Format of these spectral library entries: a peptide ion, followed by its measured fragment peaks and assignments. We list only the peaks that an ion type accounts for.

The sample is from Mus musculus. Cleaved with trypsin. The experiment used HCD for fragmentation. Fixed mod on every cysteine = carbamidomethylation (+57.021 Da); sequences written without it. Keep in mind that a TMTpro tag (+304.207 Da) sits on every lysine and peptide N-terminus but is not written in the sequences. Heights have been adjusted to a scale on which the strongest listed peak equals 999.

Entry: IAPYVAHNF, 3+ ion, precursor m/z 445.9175
m/z 120.081; ab 85; id Imm-F
m/z 136.076; ab 49; id Imm-Y
m/z 166.086; ab 19; id y1
m/z 181.108; ab 40; id internal AH-CO
m/z 209.103; ab 207; id internal AH
m/z 233.129; ab 139; id internal PY-CO
m/z 252.109; ab 93; id internal HN
m/z 261.124; ab 66; id internal PY
m/z 263.103; ab 34; id y2-NH3
m/z 280.129; ab 49; id y2
m/z 305.214; ab 95; id whole tag
m/z 308.172; ab 103; id internal VAH
m/z 323.147; ab 52; id internal AHN
m/z 360.192; ab 30; id internal PYV
m/z 390.304; ab 158; id a1
m/z 400.162; ab 22; id y3-NH3
m/z 417.188; ab 169; id y3
m/z 418.299; ab 619; id b1
m/z 422.215; ab 40; id internal VAHN
m/z 424.209; ab 52; id y7++
m/z 431.229; ab 25; id internal APYV
m/z 461.341; ab 34; id a2
m/z 471.199; ab 19; id y4-NH3
m/z 471.235; ab 35; id internal YVAH
m/z 488.226; ab 127; id y4
m/z 489.336; ab 999; id b2
m/z 568.288; ab 40; id internal PYVAH
m/z 570.267; ab 25; id y5-NH3
m/z 587.294; ab 139; id y5
m/z 682.331; ab 18; id internal PYVAHN
m/z 721.458; ab 48; id a4
m/z 733.330; ab 21; id y6-NH3
m/z 749.453; ab 115; id b4
m/z 750.358; ab 137; id y6
m/z 847.410; ab 58; id y7
How sure: confident, 99%